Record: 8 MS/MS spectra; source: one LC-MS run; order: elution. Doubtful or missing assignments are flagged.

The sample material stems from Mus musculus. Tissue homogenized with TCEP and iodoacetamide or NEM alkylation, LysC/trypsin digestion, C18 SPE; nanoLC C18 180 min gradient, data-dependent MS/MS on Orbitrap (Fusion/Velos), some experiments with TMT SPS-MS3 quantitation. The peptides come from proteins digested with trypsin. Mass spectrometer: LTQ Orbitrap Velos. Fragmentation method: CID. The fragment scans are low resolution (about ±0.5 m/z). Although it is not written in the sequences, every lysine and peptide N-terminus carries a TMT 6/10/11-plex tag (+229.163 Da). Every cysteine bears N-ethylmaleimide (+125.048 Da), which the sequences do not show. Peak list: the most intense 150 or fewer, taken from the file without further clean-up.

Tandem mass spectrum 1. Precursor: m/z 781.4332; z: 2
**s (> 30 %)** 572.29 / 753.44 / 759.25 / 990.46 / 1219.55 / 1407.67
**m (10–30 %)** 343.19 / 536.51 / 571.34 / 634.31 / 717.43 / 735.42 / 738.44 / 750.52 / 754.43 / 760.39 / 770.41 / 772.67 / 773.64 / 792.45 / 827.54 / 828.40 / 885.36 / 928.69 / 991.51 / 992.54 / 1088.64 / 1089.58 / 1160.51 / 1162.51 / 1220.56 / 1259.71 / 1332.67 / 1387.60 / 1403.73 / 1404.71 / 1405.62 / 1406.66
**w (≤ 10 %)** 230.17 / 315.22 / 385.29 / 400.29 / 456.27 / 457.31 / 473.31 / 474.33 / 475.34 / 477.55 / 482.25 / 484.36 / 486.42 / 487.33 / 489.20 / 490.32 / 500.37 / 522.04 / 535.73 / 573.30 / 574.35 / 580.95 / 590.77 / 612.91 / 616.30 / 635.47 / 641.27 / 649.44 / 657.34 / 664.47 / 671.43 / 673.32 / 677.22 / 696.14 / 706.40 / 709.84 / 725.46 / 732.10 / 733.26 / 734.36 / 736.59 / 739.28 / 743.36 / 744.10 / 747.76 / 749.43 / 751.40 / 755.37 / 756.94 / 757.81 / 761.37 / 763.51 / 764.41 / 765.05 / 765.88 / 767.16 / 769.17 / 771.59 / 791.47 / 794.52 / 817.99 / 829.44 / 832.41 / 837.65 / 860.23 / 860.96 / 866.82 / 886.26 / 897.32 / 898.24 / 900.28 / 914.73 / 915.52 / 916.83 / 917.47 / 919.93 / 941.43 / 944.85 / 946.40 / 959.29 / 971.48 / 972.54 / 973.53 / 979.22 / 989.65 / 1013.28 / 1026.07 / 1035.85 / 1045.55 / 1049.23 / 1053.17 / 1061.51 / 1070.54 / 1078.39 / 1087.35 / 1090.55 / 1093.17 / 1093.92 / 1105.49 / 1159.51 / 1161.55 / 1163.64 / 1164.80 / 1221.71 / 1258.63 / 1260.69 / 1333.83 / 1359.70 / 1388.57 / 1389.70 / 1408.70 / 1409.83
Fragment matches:
- 573.30: y5
- 828.40: y8
- 991.51: y9
- 1105.49: y10
- 1162.51: y11
- 1219.55: y12
- 343.19: b1
- 400.29: b2
- 457.31: b3
- 571.34: b4
- 734.36: b5
- 791.47: b6
- 1088.64: b9
- 1159.51: b10
- 1258.63: b11
- 1387.60: b12
- 657.34: y6-NH3
- 717.43: b5-NH3
- 971.48: b8-H2O
- 972.54: b8-NH3
- 1070.54: b9-H2O
- 315.22: a1
- 706.40: a5
- 772.67: prec-H2O++
- 829.44: y8 13C
- 992.54: y9 13C
- 1163.64: y11 13C
- 1220.56: y12 13C
- 1388.57: b12 13C
Proposed sequence: LGGNYGPTVAVQ(+0.98)R
How sure: 90%
Close rivals: -

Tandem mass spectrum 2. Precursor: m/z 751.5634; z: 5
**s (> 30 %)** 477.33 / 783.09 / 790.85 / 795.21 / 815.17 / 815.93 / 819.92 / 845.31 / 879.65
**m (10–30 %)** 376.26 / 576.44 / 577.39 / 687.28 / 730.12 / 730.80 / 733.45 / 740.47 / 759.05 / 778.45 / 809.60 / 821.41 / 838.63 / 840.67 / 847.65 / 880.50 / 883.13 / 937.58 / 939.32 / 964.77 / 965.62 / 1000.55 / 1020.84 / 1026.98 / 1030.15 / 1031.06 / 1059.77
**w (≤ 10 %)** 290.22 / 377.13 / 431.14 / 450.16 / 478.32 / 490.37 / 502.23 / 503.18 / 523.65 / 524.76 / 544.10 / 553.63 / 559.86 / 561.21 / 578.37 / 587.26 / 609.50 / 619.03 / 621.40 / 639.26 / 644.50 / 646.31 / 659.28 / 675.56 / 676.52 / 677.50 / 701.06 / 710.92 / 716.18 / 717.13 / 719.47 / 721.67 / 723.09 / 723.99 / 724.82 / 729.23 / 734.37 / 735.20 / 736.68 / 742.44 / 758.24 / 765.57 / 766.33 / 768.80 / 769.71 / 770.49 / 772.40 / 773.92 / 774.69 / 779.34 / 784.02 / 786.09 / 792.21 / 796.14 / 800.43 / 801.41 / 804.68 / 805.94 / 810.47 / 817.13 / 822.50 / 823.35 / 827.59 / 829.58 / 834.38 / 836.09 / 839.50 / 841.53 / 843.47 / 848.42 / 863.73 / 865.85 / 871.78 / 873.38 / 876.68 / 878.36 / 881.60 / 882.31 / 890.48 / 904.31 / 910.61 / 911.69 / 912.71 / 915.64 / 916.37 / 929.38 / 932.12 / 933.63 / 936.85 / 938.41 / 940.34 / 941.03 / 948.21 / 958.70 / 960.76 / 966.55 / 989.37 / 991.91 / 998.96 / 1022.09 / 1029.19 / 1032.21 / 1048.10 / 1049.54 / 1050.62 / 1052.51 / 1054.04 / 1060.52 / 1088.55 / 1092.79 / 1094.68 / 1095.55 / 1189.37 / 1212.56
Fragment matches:
- 376.26: y1
- 477.33: y2
- 576.44: y3
- 675.56: y4
- 783.09: y12++
- 847.65: y13++
- 890.48: b6
- 723.09: b11++
- 815.17: b13++
- 879.65: b14++
- 936.85: b15++
- 965.62: b16++
- 1030.15: b17++
- 733.45: a5
- 377.13: y1 13C
- 478.32: y2 13C
- 577.39: y3 13C
Proposed sequence: MGPFVERGPDEAIEDGEEGSEDDAEWVVTK as its M+2 isotope
How sure: 99%
Close rivals: -

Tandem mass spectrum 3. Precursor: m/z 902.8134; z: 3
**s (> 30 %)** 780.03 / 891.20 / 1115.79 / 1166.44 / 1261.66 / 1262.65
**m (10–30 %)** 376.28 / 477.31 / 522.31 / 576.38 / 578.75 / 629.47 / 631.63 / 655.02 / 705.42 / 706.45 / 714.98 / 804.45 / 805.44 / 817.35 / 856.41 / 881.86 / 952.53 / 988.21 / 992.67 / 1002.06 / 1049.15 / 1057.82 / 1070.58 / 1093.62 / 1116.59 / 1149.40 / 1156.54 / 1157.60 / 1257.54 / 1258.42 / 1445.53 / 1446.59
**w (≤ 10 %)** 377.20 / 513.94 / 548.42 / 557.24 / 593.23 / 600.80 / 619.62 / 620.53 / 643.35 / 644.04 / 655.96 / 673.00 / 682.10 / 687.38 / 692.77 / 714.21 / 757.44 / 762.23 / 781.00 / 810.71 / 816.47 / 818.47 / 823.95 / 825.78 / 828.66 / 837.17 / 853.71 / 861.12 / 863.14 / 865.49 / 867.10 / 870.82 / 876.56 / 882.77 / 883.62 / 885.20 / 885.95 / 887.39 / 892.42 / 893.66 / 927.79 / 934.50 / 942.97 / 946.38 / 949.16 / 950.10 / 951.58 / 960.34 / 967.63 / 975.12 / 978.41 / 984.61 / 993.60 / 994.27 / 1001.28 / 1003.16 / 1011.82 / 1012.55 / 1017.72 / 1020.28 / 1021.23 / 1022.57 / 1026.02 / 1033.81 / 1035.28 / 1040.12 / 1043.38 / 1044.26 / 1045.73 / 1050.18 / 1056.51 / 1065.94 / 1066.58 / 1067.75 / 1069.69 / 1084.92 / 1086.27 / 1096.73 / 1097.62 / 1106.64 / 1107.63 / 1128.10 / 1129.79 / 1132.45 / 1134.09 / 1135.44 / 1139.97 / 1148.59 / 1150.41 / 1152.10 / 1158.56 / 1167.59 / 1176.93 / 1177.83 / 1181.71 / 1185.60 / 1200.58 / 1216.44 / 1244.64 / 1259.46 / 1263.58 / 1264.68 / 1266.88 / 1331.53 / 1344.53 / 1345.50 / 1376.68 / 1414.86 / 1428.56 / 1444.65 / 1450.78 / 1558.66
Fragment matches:
- 376.28: y1
- 477.31: y2
- 576.38: y3
- 705.42: y4
- 804.45: y5
- 1261.66: y9
- 631.63: y9++
- 817.35: b5
- 1043.38: b7
- 1156.54: b8
- 1257.54: b9
- 629.47: b9++
- 1344.53: b10
- 1445.53: b11
- 1115.79: b18++
- 1166.44: b19++
- 687.38: y4-H2O
- 992.67: b16-H2O++
- 1106.64: b18-H2O++
- 377.20: y1 13C
- 818.47: b5 13C
- 1157.60: b8 13C
- 1258.42: b9 13C
- 1345.50: b10 13C
- 1446.59: b11 13C
Proposed sequence: AEEQ(+0.98)EPELTSTPNFVVEVTK
How sure: 90%
Close rivals: -

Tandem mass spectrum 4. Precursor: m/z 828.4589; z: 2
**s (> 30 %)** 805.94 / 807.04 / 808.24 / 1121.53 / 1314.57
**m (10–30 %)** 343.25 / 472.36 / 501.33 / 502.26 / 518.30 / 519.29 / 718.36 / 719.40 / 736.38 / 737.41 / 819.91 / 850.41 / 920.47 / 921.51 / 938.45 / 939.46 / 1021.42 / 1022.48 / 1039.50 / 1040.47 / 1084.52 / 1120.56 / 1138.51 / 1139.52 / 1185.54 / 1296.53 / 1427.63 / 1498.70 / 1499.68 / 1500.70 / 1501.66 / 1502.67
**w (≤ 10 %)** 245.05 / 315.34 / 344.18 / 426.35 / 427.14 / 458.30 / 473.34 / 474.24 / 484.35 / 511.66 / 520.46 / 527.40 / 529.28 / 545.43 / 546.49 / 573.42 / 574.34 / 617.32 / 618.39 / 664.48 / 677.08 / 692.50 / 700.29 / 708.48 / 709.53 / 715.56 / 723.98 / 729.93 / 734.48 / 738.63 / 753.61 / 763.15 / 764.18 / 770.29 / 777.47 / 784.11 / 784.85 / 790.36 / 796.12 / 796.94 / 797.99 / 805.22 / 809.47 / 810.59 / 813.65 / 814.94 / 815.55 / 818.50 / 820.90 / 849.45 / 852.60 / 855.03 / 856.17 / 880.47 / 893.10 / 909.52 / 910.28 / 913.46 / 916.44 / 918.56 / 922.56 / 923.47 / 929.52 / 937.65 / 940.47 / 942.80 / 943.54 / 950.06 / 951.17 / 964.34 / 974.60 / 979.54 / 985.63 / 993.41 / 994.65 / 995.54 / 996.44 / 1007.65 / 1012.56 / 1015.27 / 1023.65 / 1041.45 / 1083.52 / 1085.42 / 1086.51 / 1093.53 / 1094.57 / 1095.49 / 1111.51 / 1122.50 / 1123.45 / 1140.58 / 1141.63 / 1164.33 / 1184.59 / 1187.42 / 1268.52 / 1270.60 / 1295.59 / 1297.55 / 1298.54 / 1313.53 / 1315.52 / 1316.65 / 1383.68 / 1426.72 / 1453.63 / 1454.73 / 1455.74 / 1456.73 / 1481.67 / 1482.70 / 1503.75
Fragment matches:
- 518.30: y4
- 617.32: y5
- 849.45: y7
- 1083.52: y9
- 1184.59: y10
- 343.25: b1
- 472.36: b2
- 573.42: b3
- 736.38: b4
- 938.45: b6
- 1039.50: b7
- 1138.51: b8
- 1481.67: b11
- 501.33: y4-NH3
- 1295.59: y11-H2O
- 1296.53: y11-NH3
- 719.40: b4-NH3
- 1021.42: b7-H2O
- 1120.56: b8-H2O
- 708.48: a4
- 718.36: y6 or b4-H2O
- 920.47: y8 or b6-H2O
- 574.34: b3 13C
- 1297.55: y11-NH3 13C
Proposed sequence: LT(+27.99)TYAMTVPFVR
How sure: 90%
Close rivals: -

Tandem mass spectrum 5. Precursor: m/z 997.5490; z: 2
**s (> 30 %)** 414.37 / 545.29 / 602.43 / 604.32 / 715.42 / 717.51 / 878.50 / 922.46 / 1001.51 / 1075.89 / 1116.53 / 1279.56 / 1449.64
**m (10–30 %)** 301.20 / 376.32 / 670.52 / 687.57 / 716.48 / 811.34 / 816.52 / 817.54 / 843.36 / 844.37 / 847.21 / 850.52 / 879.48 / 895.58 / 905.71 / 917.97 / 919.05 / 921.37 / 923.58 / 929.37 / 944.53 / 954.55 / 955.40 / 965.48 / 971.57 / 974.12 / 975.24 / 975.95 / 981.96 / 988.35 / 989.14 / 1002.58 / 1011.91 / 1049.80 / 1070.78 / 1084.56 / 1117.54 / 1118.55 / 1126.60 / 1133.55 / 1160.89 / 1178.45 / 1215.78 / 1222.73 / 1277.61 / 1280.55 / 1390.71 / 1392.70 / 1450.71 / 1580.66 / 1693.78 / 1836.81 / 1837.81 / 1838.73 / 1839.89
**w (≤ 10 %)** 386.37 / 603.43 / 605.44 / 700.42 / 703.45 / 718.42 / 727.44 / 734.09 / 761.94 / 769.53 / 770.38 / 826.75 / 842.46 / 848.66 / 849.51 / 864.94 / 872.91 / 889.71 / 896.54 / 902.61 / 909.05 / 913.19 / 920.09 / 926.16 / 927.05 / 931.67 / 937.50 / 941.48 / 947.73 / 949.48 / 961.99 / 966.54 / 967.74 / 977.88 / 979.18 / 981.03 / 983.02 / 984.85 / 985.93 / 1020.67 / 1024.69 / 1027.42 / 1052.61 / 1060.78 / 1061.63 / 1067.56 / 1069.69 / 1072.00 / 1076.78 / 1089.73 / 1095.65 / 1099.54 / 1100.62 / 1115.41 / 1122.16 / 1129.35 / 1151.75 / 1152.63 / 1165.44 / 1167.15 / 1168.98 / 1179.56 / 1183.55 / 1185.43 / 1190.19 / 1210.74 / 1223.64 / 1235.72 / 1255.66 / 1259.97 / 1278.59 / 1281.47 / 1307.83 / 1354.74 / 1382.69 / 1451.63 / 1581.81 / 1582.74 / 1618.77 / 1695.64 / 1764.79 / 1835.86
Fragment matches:
- 376.32: y1
- 604.32: y2
- 717.51: y3
- 816.52: y4
- 944.53: y5
- 1001.51: y6
- 1116.53: y7
- 1279.56: y8
- 1392.70: y9
- 1449.64: y10
- 1580.66: y11
- 1693.78: y12
- 301.20: b1
- 414.37: b2
- 545.29: b3
- 602.43: b4
- 715.42: b5
- 878.50: b6
- 1178.45: b9
- 1277.61: b10
- 1390.71: b11
- 1618.77: b12
- 700.42: y3-NH3
- 1099.54: y7-NH3
- 386.37: a2
- 687.57: a5
- 988.35: prec-H2O++
- 603.43: b4 13C
- 605.44: y2 13C
- 716.48: b5 13C
- 718.42: y3 13C
- 817.54: y4 13C
- 879.48: b6 13C
- 1002.58: y6 13C
- 1117.54: y7 13C
- 1179.56: b9 13C
- 1278.59: b10 13C
- 1280.55: y8 13C
- 1450.71: y10 13C
- 1581.81: y11 13C
Proposed sequence: ALMGLYN(+0.98)GQVLCK
How sure: 90%
Close rivals: ALMGLYNGQ(+0.98)VLCK [10%]
Too few site-determining ions to place the modification firmly.

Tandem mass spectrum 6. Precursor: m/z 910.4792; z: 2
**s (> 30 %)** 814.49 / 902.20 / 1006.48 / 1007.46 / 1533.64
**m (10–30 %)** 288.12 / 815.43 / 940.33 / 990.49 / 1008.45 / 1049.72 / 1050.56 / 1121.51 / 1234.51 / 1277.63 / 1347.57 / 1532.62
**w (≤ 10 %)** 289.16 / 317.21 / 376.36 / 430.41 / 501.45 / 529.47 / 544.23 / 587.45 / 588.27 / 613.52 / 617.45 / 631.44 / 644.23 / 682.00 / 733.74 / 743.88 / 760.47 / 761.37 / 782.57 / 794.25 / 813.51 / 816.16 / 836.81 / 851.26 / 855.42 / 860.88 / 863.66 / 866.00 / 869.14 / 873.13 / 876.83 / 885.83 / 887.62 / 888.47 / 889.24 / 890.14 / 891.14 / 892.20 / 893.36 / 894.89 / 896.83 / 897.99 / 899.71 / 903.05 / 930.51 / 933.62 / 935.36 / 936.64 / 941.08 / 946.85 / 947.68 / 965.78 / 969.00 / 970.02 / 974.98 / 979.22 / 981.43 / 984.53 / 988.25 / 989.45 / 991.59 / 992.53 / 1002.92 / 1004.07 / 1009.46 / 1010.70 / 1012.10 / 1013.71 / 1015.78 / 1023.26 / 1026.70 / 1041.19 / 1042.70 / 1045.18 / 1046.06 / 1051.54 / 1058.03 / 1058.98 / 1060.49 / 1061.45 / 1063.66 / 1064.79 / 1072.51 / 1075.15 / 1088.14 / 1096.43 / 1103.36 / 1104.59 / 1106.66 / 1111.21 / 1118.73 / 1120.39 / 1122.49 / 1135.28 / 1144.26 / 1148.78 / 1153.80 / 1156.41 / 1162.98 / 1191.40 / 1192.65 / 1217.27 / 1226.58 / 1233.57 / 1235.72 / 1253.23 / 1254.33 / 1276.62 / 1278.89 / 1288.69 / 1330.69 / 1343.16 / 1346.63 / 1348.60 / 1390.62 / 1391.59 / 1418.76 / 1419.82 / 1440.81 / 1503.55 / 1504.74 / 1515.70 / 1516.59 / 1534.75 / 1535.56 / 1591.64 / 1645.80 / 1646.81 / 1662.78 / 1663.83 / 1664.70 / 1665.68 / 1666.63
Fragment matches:
- 288.12: y2
- 814.49: y7
- 1060.49: y9
- 1276.62: y11
- 317.21: b1
- 544.23: b3
- 760.47: b5
- 891.14: b6
- 1006.48: b7
- 1121.51: b8
- 1234.51: b9
- 1347.57: b10
- 1418.76: b11
- 1532.62: b12
- 1645.80: b13
- 1103.36: b8-H2O
- 1515.70: b12-NH3
- 892.20: b6 13C
- 1122.49: b8 13C
- 1348.60: b10 13C
- 1419.82: b11 13C
Proposed sequence: SLNSEMDN(+0.98)ILANLR
How sure: 70%
Close rivals: SLNSEMDNILAN(+0.98)LR [25%]
Too few site-determining ions to place the modification firmly.

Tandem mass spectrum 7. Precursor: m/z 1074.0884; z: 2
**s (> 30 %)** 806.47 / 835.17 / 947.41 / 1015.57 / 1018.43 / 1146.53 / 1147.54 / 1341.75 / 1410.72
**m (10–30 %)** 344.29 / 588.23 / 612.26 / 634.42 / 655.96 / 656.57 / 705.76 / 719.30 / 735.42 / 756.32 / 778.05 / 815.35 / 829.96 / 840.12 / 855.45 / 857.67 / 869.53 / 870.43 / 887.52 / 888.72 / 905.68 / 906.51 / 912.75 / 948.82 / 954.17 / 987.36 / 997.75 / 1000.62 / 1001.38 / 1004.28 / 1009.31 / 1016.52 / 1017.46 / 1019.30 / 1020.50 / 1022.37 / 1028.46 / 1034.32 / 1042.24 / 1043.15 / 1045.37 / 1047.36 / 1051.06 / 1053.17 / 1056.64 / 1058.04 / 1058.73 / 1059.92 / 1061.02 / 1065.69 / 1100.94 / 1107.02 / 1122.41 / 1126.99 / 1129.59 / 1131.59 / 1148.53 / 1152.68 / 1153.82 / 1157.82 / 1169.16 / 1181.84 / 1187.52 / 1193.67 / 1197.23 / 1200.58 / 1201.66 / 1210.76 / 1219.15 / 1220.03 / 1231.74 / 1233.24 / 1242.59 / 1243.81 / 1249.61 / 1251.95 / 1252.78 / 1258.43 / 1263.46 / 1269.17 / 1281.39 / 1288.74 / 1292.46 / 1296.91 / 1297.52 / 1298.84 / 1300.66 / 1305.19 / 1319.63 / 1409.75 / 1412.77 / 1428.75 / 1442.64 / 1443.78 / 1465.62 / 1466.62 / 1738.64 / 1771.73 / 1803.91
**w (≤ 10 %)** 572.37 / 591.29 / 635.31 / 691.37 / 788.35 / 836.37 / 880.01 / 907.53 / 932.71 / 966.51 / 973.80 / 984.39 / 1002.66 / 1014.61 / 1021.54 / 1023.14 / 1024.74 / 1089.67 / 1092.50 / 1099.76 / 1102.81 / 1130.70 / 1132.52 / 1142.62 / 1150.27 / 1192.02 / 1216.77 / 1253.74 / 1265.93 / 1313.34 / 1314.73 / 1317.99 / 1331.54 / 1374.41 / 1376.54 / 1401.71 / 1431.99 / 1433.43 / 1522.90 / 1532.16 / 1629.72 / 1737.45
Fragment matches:
- 735.42: y4
- 947.41: y6
- 1018.43: y7
- 1131.59: y8
- 1341.75: y10
- 1428.75: y11
- 1803.91: y14
- 344.29: b1
- 588.23: b3
- 719.30: b4
- 806.47: b5
- 1129.59: b8
- 1200.58: b9
- 1412.77: b11
- 1410.72: y11-H2O
- 788.35: b5-H2O
- 691.37: a4
- 1019.30: y7 13C
- 1130.70: b8 13C
- 1132.52: y8 13C
- 1201.66: b9 13C
Proposed sequence: NPFMSPLLAPDS(+27.99)MLK
How sure: 85%
Close rivals: -

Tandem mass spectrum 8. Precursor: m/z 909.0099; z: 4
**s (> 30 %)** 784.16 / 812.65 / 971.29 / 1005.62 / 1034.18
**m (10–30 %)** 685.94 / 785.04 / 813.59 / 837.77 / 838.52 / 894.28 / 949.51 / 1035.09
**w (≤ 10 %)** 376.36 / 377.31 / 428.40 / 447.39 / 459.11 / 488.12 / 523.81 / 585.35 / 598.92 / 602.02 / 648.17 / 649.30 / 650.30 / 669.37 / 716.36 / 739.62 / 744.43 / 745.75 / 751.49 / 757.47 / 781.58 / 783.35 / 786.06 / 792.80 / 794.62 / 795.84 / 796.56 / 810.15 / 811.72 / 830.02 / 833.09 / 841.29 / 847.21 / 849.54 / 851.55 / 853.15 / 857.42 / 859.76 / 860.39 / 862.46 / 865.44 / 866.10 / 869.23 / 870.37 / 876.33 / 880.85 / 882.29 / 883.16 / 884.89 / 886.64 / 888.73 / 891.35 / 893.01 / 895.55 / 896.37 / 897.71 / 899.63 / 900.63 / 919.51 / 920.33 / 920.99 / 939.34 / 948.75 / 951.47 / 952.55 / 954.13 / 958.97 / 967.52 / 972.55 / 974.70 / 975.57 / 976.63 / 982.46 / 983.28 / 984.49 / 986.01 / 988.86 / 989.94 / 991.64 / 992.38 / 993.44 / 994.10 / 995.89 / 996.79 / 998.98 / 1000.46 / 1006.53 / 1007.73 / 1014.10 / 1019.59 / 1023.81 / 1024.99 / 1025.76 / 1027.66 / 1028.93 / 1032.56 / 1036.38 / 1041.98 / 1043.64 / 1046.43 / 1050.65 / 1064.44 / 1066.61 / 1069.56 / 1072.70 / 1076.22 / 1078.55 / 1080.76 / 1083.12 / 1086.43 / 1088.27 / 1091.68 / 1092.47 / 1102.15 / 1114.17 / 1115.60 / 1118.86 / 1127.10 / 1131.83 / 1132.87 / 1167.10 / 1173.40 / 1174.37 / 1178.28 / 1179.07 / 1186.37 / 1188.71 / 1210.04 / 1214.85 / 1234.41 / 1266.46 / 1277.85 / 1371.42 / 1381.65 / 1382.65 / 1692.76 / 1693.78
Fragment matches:
- 685.94: y9++
- 784.16: y11++
- 812.65: y12++
- 897.71: y14++
- 971.29: y15++
- 648.17: b4
- 894.28: b6
- 1266.46: b9
- 1692.76: b13
- 948.75: b15++
- 1005.62: b16++
- 1034.18: b17++
- 649.30: b4 13C
- 1693.78: b13 13C
Proposed sequence: VVGYFVSGCDPTIM(+15.99)GIGPVPAIN(+0.98)GALKK
How sure: 85%
Close rivals: -